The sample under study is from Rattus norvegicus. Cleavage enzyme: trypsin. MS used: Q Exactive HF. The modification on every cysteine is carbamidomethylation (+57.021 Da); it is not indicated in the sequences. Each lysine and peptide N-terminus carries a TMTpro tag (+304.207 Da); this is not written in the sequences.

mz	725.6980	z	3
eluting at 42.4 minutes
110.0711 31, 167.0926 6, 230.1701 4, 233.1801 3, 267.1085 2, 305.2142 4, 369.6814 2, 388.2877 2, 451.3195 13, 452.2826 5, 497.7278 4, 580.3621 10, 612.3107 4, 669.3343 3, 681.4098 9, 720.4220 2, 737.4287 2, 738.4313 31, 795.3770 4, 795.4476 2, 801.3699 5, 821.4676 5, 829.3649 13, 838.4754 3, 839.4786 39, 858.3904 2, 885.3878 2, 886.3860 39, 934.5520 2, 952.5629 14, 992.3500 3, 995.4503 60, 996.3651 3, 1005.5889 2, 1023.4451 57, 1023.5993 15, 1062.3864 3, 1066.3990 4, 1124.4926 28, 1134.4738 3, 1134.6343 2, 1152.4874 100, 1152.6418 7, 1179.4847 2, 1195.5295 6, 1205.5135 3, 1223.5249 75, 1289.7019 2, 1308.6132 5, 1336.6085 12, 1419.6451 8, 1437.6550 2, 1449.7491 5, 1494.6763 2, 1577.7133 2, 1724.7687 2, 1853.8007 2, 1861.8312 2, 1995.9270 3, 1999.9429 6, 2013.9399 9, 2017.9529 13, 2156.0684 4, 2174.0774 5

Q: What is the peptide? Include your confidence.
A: FCGCGHEALTGTEK
Confidence: secure

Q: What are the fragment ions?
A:
* 451.3195 = y(1)
* 580.3621 = y(2)
* 681.4098 = y(3)
* 738.4313 = y(4)
* 839.4786 = y(5)
* 952.5629 = y(6)
* 1023.5993 = y(7)
* 1152.6418 = y(8)
* 1289.7019 = y(9)
* 452.2826 = b(1)
* 612.3107 = b(2)
* 669.3343 = b(3)
* 829.3649 = b(4)
* 886.3860 = b(5)
* 1023.4451 = b(6)
* 1152.4874 = b(7)
* 1223.5249 = b(8)
* 1336.6085 = b(9)
* 1437.6550 = b(10)
* 1494.6763 = b(11)
* 1724.7687 = b(13)
* 720.4220 = y(4)-H2O
* 821.4676 = y(5)-H2O
* 934.5520 = y(6)-H2O
* 1005.5889 = y(7)-H2O
* 1134.6343 = y(8)-H2O
* 1134.4738 = b(7)-H2O
* 1205.5135 = b(8)-H2O
* 1419.6451 = b(10)-H2O
* 1577.7133 = b(12)-H2O
* 801.3699 = a(4)
* 858.3904 = a(5)
* 995.4503 = a(6)
* 1124.4926 = a(7)
* 1195.5295 = a(8)
* 1308.6132 = a(9)
* 267.1085 = HE internal
* 110.0711 = Imm-H
* 305.2142 = whole tag

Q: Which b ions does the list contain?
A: b1, b2, b3, b4, b5, b6, b7, b8, b9, b10, b11 and b13.

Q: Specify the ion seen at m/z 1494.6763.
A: The ion b(11) accounts for m/z 1494.6763: the first 11 residues (FCGCGHEALTG), charge 1+.

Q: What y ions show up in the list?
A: y1, y2, y3, y4, y5, y6, y7, y8 and y9.